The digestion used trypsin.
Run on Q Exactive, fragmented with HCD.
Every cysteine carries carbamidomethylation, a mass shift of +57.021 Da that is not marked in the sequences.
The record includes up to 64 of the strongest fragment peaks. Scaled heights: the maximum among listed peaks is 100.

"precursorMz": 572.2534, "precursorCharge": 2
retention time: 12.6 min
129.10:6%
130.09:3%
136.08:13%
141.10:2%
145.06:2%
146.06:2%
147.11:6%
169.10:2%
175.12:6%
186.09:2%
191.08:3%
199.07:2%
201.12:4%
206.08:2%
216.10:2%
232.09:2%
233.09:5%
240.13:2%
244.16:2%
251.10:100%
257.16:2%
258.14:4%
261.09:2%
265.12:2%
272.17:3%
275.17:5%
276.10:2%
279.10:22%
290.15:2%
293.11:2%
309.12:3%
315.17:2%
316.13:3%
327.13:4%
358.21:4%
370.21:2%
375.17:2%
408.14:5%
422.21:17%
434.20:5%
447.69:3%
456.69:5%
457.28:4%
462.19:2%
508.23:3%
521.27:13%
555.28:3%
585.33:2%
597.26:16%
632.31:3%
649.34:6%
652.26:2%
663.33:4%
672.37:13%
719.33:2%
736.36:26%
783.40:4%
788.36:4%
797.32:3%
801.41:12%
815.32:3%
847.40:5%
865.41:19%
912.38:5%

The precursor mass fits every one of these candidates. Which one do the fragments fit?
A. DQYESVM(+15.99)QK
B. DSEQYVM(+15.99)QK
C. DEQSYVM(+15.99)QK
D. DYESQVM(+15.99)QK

Answer: D
The matched b and y ions number 4 for A, 4 for B, 4 for C and 9 for D.

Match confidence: confident, 99%
Ion assignments:
* 251.10 = a2
* 736.36 = y6
* 279.10 = b2
* 865.41 = y7
* 422.21 = y3
* 672.37 = y6-CH4SO
* 521.27 = y4
* 136.08 = immonium Y
* 801.41 = y7-CH4SO
* 147.11 = y1
* 129.10 = y1-H2O
* 649.34 = y5
* 275.17 = y2
* 408.14 = b3
* 847.40 = y7-H2O
* 358.21 = y3-CH4SO
* 258.14 = y2-NH3
* 457.28 = y4-CH4SO
* 632.31 = y5-NH3
* 130.09 = y1-NH3
* 216.10 = int SQ
* 261.09 = b2-H2O
* 719.33 = y6-NH3
* 257.16 = y2-H2O
* 375.17 = int QVM(+15.99)
* 293.11 = int YE
* 265.12 = int YE-CO
* 315.17 = int SQV
* 276.10 = int M(+15.99)Q
* 585.33 = y5-CH4SO